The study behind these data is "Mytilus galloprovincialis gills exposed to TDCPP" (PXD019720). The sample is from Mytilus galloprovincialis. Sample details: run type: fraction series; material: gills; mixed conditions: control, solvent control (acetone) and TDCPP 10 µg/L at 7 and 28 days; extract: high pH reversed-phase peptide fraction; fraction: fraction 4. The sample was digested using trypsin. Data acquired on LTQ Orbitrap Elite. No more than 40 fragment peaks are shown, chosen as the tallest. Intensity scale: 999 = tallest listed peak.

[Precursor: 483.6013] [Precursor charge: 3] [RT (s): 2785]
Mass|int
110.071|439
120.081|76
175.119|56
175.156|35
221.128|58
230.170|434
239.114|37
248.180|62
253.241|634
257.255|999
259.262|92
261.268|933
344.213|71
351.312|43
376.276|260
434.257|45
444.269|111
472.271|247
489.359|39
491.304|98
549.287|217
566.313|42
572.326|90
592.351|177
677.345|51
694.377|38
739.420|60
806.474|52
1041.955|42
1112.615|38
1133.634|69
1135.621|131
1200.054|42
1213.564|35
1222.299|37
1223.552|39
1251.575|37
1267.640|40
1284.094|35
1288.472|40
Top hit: (tmt)-NQHTFTDK(tmt)
Posterior probability: 0.99
Competing matches: n/a
Chemical formula: C58[13C]8H103N15[15N]2O19; Monoisotopic mass: 1447.7825 Da; Precursor mass error: -0.3 ppm; Matched intensity: 31%; Backbone bonds with an ion: 6 of 7; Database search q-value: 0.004; Source protein: DOMON domain-containing protein (MGAL_10B091011, A0A8B6GSN1); Organism: Mytilus galloprovincialis; Neutral mass: 1447.782 Da; Order not fixed by the main ion series: H3-T4
Interpreted peaks: {"imm H": 110.071, "imm F": 120.081, "cleaved tag": 230.170, "b1+": 344.213, "y1+": 376.276, "b2+": 472.271, "y2+": 491.304, "y3+": 592.351, "y4+": 739.420}